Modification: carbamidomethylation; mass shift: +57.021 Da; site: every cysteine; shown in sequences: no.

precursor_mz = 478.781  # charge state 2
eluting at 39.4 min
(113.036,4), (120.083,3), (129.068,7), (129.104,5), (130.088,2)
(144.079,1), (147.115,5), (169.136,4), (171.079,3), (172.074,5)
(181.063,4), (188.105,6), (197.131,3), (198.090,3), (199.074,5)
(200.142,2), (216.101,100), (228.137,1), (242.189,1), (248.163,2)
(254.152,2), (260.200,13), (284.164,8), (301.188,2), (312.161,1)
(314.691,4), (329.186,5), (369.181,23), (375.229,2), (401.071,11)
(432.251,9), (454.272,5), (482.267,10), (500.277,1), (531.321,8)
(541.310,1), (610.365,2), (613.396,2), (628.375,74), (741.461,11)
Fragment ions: 147.115 = y1 +K, 260.200 = y2 +I, 375.229 = y3 +D, 432.251 = y4 +G, 531.321 = y5 +V, 628.375 = y6 +P, 314.691 = y6^2, 741.461 = y7 +I, 216.101 = b2 +TN, 329.186 = b3 +I, 129.104 = y1-18, 130.088 = y1-17, 242.189 = y2-18, 610.365 = y6-18, 198.090 = b2-18, 199.074 = b2-17, 312.161 = b3-17, 188.105 = a2, 301.188 = a3, 169.136 = int(PV-28), 197.131 = int(PV), 200.142 = int(NI-28), 228.137 = int(NI), 254.152 = int(PVG), 369.181 = int(PVGD), 482.267 = int(PVGDI)
Proposed peptides:
1. TNIPVGDIK (confidence 99%)
Modified residues: none; Molecular formula: C42H73N11O14; Backbone bonds with an ion: 7 of 8; Precursor neutral mass: 955.547 Da

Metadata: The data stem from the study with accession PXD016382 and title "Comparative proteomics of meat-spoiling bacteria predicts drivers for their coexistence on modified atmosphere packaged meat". Proteins were digested with trypsin. Instrument: Q Exactive HF-X; fragmentation: HCD.